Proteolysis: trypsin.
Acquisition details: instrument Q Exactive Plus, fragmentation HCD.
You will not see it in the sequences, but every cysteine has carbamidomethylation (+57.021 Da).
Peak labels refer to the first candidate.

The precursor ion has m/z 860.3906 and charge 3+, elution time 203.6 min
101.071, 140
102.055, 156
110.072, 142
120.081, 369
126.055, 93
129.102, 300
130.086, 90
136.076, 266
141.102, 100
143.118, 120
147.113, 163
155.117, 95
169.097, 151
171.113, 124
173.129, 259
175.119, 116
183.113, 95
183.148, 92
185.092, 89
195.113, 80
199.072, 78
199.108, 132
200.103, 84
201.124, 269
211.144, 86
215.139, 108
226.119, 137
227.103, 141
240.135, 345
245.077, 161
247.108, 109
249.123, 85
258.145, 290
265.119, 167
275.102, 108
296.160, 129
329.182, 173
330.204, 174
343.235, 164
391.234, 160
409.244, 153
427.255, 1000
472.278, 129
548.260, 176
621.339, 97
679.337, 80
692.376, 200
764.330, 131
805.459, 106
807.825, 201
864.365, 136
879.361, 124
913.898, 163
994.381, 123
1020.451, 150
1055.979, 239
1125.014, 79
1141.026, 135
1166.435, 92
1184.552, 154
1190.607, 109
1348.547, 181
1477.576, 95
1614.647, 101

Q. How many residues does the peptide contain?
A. Length: 23 residues.

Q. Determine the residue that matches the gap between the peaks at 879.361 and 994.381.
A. For a gap of 115.020, the match is aspartate (D), with residue mass 115.027.

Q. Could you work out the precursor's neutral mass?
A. 2578.150 Da [(m/z − 1.00728) × 3].

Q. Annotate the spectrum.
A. 175.119 = y1, 548.260 = y4, 764.330 = y6, 879.361 = y7, 994.381 = y8, 1166.435 = y10, 201.124 = b2, 258.145 = b3, 1348.547 = y12-H3PO4, 1477.576 = y13-H3PO4, 1614.647 = y14-H3PO4, 807.825 = y14-H3PO4++, 864.365 = y15-H3PO4++, 913.898 = y16-H3PO4++, 1020.451 = y18-H3PO4++, 1055.979 = y19-H3PO4++, 1141.026 = y21-H3PO4++, 1184.552 = y22-H3PO4++, 183.113 = b2-H2O, 240.135 = b3-H2O, 173.129 = a2, 329.182 = int. SGLA, 101.071 = Imm-Q, 102.055 = Imm-E, 110.072 = Imm-H

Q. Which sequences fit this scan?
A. LSGLANVVLHELS[+79.9663]GDDDTDQNMR (almost certain)

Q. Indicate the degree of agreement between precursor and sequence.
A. The calculated m/z equals 860.3863; accordingly, the error equals +5.0 ppm.

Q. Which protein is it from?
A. Golgin subfamily B member 1 (GOLGB1, Q14789), residues 5 to 27.

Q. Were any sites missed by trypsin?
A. No site was missed.